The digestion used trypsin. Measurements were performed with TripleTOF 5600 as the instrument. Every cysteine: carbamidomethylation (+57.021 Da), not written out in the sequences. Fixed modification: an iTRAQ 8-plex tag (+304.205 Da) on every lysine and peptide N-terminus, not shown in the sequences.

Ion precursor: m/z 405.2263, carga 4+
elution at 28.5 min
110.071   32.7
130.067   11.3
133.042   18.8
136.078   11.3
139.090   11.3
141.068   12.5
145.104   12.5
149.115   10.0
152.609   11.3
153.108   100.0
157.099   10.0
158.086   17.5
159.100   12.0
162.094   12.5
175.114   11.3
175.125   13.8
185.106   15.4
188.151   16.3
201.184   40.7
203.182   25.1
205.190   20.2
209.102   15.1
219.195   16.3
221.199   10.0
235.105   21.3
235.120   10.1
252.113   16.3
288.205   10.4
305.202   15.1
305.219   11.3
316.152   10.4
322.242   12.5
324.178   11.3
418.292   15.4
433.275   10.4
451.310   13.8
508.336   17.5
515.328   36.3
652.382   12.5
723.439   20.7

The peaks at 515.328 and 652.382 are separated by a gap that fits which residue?
They sit 137.054 apart, and that matches histidine (H) (residue mass 137.059).

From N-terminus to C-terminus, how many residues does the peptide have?
11 residues long.

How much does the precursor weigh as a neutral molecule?
That works out to 1616.876 Da: (m/z − 1.00728) × 4.

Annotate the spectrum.
288.205 (y2 +LR), 515.328 (y4 +NI), 652.382 (y5 +H), 723.439 (y6 +A), 433.275 (b1 +Q), 110.071 (Imm-H)

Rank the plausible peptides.
QADFEAHNILR - 90%

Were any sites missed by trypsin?
Zero.

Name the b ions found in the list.
b1.

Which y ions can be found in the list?
y2, y4, y5 and y6.

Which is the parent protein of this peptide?
GMP synthase (glutamine-hydrolyzing) (GMPS, A0ABI7WN16), residues 694 to 704.